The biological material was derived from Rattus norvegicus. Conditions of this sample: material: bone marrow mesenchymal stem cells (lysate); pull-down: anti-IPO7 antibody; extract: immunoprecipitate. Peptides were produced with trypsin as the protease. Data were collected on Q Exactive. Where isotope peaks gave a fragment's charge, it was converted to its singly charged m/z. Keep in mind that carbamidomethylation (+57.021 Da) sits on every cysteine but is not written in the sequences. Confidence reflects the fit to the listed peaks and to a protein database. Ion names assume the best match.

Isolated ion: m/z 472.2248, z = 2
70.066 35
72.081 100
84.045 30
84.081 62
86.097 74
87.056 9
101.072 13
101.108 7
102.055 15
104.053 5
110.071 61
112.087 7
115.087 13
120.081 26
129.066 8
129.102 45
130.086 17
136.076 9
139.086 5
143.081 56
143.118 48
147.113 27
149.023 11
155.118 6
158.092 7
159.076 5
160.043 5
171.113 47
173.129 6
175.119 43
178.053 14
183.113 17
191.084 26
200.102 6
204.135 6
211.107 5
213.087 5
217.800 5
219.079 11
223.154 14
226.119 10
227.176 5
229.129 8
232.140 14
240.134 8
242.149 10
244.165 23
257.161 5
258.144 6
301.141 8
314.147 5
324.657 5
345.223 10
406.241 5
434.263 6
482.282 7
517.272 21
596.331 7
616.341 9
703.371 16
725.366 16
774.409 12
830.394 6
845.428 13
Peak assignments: y1 at 175.119, y2 at 232.140, y3 at 345.223, y4 at 482.282, y5 at 596.331, y6 at 725.366, b2 at 219.079, y1-NH3 at 158.092, a2 at 191.084, E-H2O immonium at 84.045, L/I immonium at 86.097, N immonium at 87.056, E immonium at 102.055, M immonium at 104.053, H immonium at 110.071, R-NH3 immonium at 112.087
Leading candidate: SMENHIGR 0.99
Formula: C37H62N14O13S
Theoretical neutral mass: 942.4341 Da
Precursor mass error: +1.0 ppm
Measured neutral mass: 942.435 Da
Residues whose order the peaks leave open: S1-M2